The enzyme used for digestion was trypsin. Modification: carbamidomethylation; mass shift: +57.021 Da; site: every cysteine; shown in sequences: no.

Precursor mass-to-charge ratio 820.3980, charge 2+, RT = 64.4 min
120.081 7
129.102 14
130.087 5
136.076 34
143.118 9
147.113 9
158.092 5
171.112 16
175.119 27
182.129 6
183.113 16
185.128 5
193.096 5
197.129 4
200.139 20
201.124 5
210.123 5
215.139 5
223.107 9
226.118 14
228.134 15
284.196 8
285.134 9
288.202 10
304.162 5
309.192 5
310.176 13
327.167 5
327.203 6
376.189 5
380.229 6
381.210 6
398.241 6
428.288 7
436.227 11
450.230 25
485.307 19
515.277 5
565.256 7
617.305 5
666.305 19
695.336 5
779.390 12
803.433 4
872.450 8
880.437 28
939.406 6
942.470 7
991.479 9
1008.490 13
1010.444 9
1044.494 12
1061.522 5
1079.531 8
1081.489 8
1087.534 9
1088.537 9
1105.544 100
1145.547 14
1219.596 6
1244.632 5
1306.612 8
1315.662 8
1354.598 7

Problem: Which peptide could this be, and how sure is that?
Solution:
  IGYSNPQTLTDTSSR | 0.99

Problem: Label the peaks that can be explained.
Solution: 1105.544 -> y10 | 136.076 -> immonium Y | 880.437 -> y8 | 175.119 -> y1 | 450.230 -> y4 | 666.305 -> y6 | 171.112 -> b2 | 226.118 -> int(PQ) | 1008.490 -> y9 | 779.390 -> y7 | 1088.537 -> y10-H2O isotope | 143.118 -> a2 | 1087.534 -> y10-H2O | 1306.612 -> y12 | 565.256 -> y5 | 1219.596 -> y11 | 158.092 -> y1-NH3 | 215.139 -> int(TL) | 327.167 -> int(PQT) | 197.129 -> int(TL-H2O)

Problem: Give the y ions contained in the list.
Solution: y1, y4, y5, y6, y7, y8, y9, y10, y11 and y12.

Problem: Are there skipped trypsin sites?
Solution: No.